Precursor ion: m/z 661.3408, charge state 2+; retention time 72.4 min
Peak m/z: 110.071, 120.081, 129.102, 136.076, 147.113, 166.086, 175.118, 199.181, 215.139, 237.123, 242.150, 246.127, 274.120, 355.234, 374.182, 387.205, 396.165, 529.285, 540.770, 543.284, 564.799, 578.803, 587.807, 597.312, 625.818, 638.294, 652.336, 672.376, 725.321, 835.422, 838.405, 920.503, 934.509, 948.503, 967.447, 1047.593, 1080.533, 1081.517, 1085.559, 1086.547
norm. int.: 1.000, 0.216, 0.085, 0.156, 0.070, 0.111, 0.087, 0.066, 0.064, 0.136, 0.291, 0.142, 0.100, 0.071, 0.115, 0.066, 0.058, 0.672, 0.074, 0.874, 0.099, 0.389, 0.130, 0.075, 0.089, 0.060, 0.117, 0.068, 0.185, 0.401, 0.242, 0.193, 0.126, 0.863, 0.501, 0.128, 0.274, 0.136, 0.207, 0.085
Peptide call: AGLLELSDQGYR
How sure: tentative
Alternatives: AGLELLSDQGYR (speculative)
Measured neutral mass: 1320.667 Da
Fragment assignments (top candidate): 967.447 y8, 242.150 b3, 1080.533 y9, 838.405 y7, 725.321 y6, 136.076 imm Y, 652.336 p-H2O^2, 625.818 y11^2, 175.118 y1, 597.312 y10^2, 540.770 y9^2, 355.234 b4, 638.294 y5

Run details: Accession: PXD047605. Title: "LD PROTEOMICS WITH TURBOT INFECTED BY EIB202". The specimen is from Scophthalmus maximus. The protease here was trypsin. Peptides were fragmented with HCD and the spectra were recorded on Q Exactive HF.